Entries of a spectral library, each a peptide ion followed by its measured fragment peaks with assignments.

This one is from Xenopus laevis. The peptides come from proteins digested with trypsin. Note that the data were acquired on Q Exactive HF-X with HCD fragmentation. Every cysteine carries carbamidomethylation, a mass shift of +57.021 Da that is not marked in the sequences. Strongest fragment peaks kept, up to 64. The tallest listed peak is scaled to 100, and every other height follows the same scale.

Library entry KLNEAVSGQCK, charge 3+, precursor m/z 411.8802
1) 101.071 | 9 (Q immonium)
2) 102.055 | 4 (E immonium)
3) 110.072 | 27
4) 112.087 | 4
5) 120.081 | 9
6) 129.066 | 4
7) 129.102 | 17 (y1-H2O)
8) 130.086 | 4 (y1-NH3)
9) 131.082 | 4
10) 133.043 | 6 (C(cam) immonium)
11) 136.075 | 4
12) 143.118 | 4
13) 145.061 | 7
14) 147.113 | 9 (y1)
15) 155.118 | 6
16) 158.092 | 6
17) 166.061 | 19
18) 175.119 | 12
19) 212.118 | 8
20) 213.787 | 13
21) 228.134 | 4
22) 241.901 | 8
23) 244.093 | 7
24) 252.109 | 5
25) 257.139 | 20
26) 268.108 | 14
27) 270.156 | 10
28) 273.119 | 8 (internal SGQ)
29) 285.135 | 44
30) 288.203 | 5
31) 289.133 | 4 (y2-H2O)
32) 290.131 | 5 (y5(2+))
33) 290.146 | 5
34) 301.645 | 5
35) 307.143 | 38 (y2)
36) 315.130 | 12 (internal NEA)
37) 317.877 | 4
38) 335.888 | 15
39) 338.685 | 45
40) 356.229 | 5 (b3)
41) 384.236 | 4
42) 394.700 | 15
43) 402.245 | 11
44) 417.194 | 6 (y3-H2O)
45) 418.174 | 12 (y3-NH3)
46) 433.149 | 6 (internal SGQC)
47) 435.202 | 4 (y3)
48) 457.276 | 4 (a4)
49) 467.261 | 7 (b4-H2O)
50) 468.246 | 5 (b4-NH3)
51) 485.272 | 27 (b4)
52) 492.224 | 25 (y4)
53) 511.288 | 5
54) 522.278 | 6
55) 528.314 | 11 (a5)
56) 538.299 | 8 (b5-H2O)
57) 539.306 | 100
58) 540.289 | 5
59) 556.309 | 40 (b5)
60) 562.231 | 4 (y5-NH3)
61) 579.255 | 72 (y5)
62) 655.377 | 4 (b6)
63) 676.364 | 5
64) 678.325 | 11 (y6)
Estimated probability: 0.99

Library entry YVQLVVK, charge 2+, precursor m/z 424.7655
1) 101.071 | 6 (Q immonium)
2) 102.055 | 2
3) 110.071 | 5
4) 115.087 | 1
5) 119.049 | 5
6) 120.081 | 7
7) 129.102 | 13 (y1-H2O)
8) 130.065 | 2
9) 130.086 | 7 (y1-NH3)
10) 136.076 | 100 (Y immonium)
11) 147.044 | 4
12) 147.113 | 15 (y1)
13) 156.077 | 1
14) 158.092 | 2
15) 159.091 | 2
16) 166.086 | 2
17) 171.149 | 2 (internal VV-CO)
18) 173.128 | 25
19) 175.119 | 17
20) 189.134 | 2
21) 197.129 | 3
22) 199.144 | 1 (internal VV)
23) 201.123 | 5
24) 213.160 | 3 (internal LV)
25) 213.478 | 4
26) 213.491 | 2
27) 214.155 | 3 (internal QL-CO)
28) 224.139 | 2
29) 228.134 | 6 (internal VQ)
30) 228.170 | 2 (y2-H2O)
31) 235.144 | 49 (a2)
32) 240.134 | 1
33) 242.150 | 10 (internal QL)
34) 246.181 | 11 (y2)
35) 251.150 | 4
36) 258.144 | 3
37) 263.138 | 4 (b2)
38) 270.144 | 2
39) 284.694 | 2
40) 295.151 | 2
41) 296.196 | 1
42) 301.644 | 4
43) 323.207 | 4
44) 324.192 | 4
45) 341.218 | 18 (internal VQL)
46) 345.249 | 8 (y3)
47) 391.196 | 4 (b3)
48) 408.235 | 3
49) 422.275 | 2
50) 440.287 | 5 (internal VQLV)
51) 446.272 | 4
52) 458.333 | 6 (y4)
53) 504.281 | 1 (b4)
54) 532.289 | 2
55) 555.834 | 1
56) 560.357 | 2
57) 568.382 | 5
58) 569.364 | 13 (y5-NH3)
59) 586.391 | 16 (y5)
60) 610.329 | 2
61) 646.386 | 5
62) 647.391 | 17
63) 685.461 | 11 (y6)
64) 723.414 | 2
Estimated probability: 0.99

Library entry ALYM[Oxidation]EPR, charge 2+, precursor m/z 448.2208
1) 102.055 | 3 (E immonium)
2) 110.071 | 4
3) 120.081 | 2
4) 129.102 | 7
5) 130.086 | 2
6) 136.076 | 66 (Y immonium)
7) 143.118 | 2
8) 147.113 | 4
9) 157.134 | 100 (a2)
10) 175.119 | 8 (y1)
11) 185.128 | 22 (b2)
12) 208.108 | 5
13) 213.407 | 2
14) 213.418 | 4
15) 213.429 | 3
16) 214.100 | 2
17) 215.139 | 6
18) 219.113 | 2
19) 230.081 | 10
20) 231.096 | 2
21) 236.103 | 1
22) 242.630 | 3 (y4-CH4SO(2+))
23) 247.108 | 3
24) 249.160 | 9 (internal LY-CO)
25) 255.145 | 12 (y2-NH3)
26) 258.145 | 2
27) 272.172 | 60 (y2)
28) 274.629 | 2 (y4(2+))
29) 277.154 | 3 (internal LY)
30) 301.638 | 5
31) 303.170 | 1
32) 311.106 | 5 (internal YM[Oxidation])
33) 315.648 | 2
34) 324.161 | 15 (y5-CH4SO(2+))
35) 332.596 | 1
36) 348.191 | 3 (b3)
37) 356.160 | 15 (y5(2+))
38) 360.028 | 2
39) 362.027 | 3
40) 366.177 | 2
41) 376.151 | 1
42) 380.125 | 1
43) 380.702 | 2 (y6-CH4SO(2+))
44) 383.204 | 4 (y3-H2O)
45) 401.215 | 16 (y3)
46) 412.702 | 3 (y6(2+))
47) 425.629 | 2
48) 440.150 | 3 (internal YM[Oxidation]E)
49) 457.227 | 3
50) 484.251 | 24 (y4-CH4SO)
51) 489.280 | 2
52) 548.249 | 43 (y4)
53) 590.325 | 2
54) 604.274 | 2
55) 620.293 | 5
56) 630.289 | 2
57) 632.363 | 2
58) 647.315 | 80 (y5-CH4SO)
59) 653.322 | 2
60) 661.364 | 3
61) 693.303 | 2 (y5-H2O)
62) 711.313 | 70 (y5)
63) 760.394 | 4 (y6-CH4SO)
64) 824.397 | 3 (y6)
Estimated probability: 0.99

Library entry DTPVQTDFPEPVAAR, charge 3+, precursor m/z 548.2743
1) 101.071 | 8 (Q immonium)
2) 102.055 | 9 (E immonium)
3) 110.071 | 54
4) 115.087 | 5
5) 120.081 | 53 (F immonium)
6) 129.102 | 30
7) 130.086 | 11
8) 136.076 | 15
9) 141.066 | 5
10) 144.065 | 14
11) 147.113 | 12
12) 157.133 | 17
13) 169.133 | 22
14) 174.160 | 9
15) 175.119 | 12 (y1)
16) 185.129 | 10
17) 185.165 | 21
18) 186.088 | 6
19) 187.071 | 5
20) 189.087 | 20 (a2)
21) 197.128 | 14
22) 199.108 | 16
23) 201.087 | 6
24) 213.159 | 11
25) 213.418 | 16
26) 215.139 | 6
27) 217.082 | 14 (b2)
28) 221.128 | 12
29) 227.102 | 26
30) 230.077 | 5
31) 243.133 | 10
32) 251.150 | 6
33) 257.160 | 29 (y5(2+))
34) 273.134 | 5
35) 275.125 | 5
36) 276.065 | 5
37) 284.087 | 6
38) 301.129 | 7
39) 301.631 | 8
40) 314.171 | 9
41) 317.193 | 14 (y3)
42) 322.187 | 6
43) 325.187 | 18 (internal PVQ)
44) 345.140 | 7 (internal QTD)
45) 367.197 | 9
46) 370.207 | 7 (y7(2+))
47) 371.164 | 12
48) 416.260 | 8 (y4)
49) 496.287 | 6 (y5-NH3)
50) 504.256 | 10
51) 513.314 | 100 (y5)
52) 523.251 | 6 (b5-H2O)
53) 529.171 | 5
54) 541.261 | 23 (b5)
55) 606.284 | 5
56) 624.345 | 5 (y6-H2O)
57) 641.315 | 8
58) 642.363 | 9 (y6)
59) 688.329 | 13 (internal PVQTDF)
60) 739.408 | 30 (y7)
61) 761.362 | 5
62) 847.426 | 10
63) 886.481 | 6 (y8)
64) 898.360 | 5
Estimated probability: 0.99